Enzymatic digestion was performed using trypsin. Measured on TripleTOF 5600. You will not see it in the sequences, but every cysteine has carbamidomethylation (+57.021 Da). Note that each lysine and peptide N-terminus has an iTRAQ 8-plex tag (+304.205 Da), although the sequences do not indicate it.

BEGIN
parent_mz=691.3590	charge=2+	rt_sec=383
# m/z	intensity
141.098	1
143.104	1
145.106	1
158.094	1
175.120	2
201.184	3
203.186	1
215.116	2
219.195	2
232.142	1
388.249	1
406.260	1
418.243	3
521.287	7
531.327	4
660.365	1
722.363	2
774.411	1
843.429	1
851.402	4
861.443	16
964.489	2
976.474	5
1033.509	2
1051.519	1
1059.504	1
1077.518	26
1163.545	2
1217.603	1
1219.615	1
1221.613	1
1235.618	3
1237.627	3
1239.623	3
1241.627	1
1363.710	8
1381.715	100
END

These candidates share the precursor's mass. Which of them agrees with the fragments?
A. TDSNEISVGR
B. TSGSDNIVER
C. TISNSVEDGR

A, that is, TDSNEISVGR.

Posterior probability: 0.99
Peaks accounted for: 175.120 y1 | 232.142 y2 | 418.243 y4 | 531.327 y5 | 660.365 y6 | 774.411 y7 | 861.443 y8 | 976.474 y9 | 406.260 b1 | 521.287 b2 | 722.363 b4 | 851.402 b5 | 964.489 b6 | 1051.519 b7 | 158.094 y1-NH3 | 215.116 y2-NH3 | 843.429 y8-H2O | 1033.509 b7-H2O | 1381.715 prec